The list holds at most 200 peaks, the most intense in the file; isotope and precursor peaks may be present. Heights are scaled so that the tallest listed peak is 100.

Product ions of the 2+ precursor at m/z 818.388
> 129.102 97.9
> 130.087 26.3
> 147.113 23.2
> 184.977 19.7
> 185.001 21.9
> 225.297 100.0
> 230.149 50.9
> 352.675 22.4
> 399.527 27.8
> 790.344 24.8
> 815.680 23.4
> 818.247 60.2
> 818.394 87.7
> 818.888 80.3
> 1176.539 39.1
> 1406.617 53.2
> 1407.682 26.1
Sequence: TKTEEEKNAEAEEK, 90%
Chemical formula: C66H110N18O30
Theoretical neutral mass: 1634.7635 Da
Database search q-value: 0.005
From protein: Nucleolar complex protein 14 (NOP14, Q99207)
Position in protein: 289-302
Protein's organism: Saccharomyces cerevisiae
Order not shown by the fragments: T1-K2, T3-E4, E5-K7, N8-E13
Annotation: 129.102 y1-18, 1406.617 y12, 230.149 b2, 1176.539 y10, 130.087 y1-17, 790.344 y7, 147.113 y1

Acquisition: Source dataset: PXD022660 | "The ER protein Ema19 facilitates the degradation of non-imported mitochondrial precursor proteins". Species listed for the study: Chlamydomonas reinhardtii and Saccharomyces cerevisiae. The sample: material: cell lysate; medium: full medium with 2% glucose; extract: GFP-Trap co-immunoprecipitation, on-bead tryptic digest. Digested with trypsin. Instrument: Q Exactive HF. Where isotope peaks gave a fragment's charge, it was converted to its singly charged m/z.